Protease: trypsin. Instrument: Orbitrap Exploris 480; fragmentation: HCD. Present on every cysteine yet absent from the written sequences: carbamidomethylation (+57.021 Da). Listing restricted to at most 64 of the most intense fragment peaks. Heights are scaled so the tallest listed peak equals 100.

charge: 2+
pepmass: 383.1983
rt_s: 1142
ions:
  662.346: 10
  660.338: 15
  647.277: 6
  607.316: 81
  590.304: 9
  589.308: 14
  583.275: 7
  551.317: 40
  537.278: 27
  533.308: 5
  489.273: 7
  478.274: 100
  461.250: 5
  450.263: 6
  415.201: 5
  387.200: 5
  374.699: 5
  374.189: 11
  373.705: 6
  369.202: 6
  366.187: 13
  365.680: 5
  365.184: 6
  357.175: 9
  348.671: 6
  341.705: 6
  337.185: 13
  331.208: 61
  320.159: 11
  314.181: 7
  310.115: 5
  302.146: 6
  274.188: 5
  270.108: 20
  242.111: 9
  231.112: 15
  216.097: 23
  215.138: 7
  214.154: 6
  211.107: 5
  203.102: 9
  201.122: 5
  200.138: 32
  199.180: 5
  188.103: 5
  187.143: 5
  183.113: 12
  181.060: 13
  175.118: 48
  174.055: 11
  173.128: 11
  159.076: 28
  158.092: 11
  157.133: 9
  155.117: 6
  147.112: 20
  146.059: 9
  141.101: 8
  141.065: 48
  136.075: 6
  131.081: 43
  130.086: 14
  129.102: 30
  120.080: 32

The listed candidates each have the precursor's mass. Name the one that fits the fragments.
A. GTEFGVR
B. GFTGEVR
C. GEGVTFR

A, GTEFGVR. Match counts for b and y ions: 6 for A, 2 for B and 1 for C.

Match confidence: almost certain
What each peak is: 175.118 -> y1 +R; 274.188 -> y2 +V; 331.208 -> y3 +G; 478.274 -> y4 +F; 607.316 -> y5 +E; 159.076 -> b2 +GT; 158.092 -> y1-NH3; 314.181 -> y3-NH3; 461.250 -> y4-NH3; 589.308 -> y5-H2O; 141.065 -> b2-H2O; 270.108 -> b3-H2O; 131.081 -> a2; 374.189 -> precursor-H2O^2; 120.080 -> Imm-F